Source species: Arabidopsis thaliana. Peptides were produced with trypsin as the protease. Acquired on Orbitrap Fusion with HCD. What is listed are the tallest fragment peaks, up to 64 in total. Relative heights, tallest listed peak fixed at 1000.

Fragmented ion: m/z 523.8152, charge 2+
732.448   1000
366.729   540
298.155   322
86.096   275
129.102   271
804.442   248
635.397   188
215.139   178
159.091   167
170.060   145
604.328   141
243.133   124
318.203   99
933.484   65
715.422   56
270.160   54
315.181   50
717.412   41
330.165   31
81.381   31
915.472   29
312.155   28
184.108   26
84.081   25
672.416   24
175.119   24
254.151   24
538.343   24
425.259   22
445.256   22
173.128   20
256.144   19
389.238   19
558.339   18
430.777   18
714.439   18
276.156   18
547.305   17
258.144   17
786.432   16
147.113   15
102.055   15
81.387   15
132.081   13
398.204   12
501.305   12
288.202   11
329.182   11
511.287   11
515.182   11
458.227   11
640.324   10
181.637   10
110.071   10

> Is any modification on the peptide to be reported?
No, nothing to report.

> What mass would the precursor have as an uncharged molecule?
The value is 1045.616 Da, the product of (m/z − 1.00728) and 2.

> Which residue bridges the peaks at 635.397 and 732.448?
They sit 97.051 apart, and that matches proline (P) (residue mass 97.053).

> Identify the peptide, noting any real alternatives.
WKPPLHIR - firm

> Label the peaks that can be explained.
{"y6": 732.448, "y6++": 366.729, "b2-NH3": 298.155, "imm L/I": 86.096, "y5": 635.397, "imm W": 159.091, "y5++": 318.203, "y6-NH3": 715.422, "b2": 315.181, "imm K-NH3": 84.081, "y1": 175.119, "y4": 538.343, "y3": 425.259, "int(PPLH)": 445.256, "int(PPLHI)": 558.339, "y7++": 430.777, "y2": 288.202, "imm H": 110.071}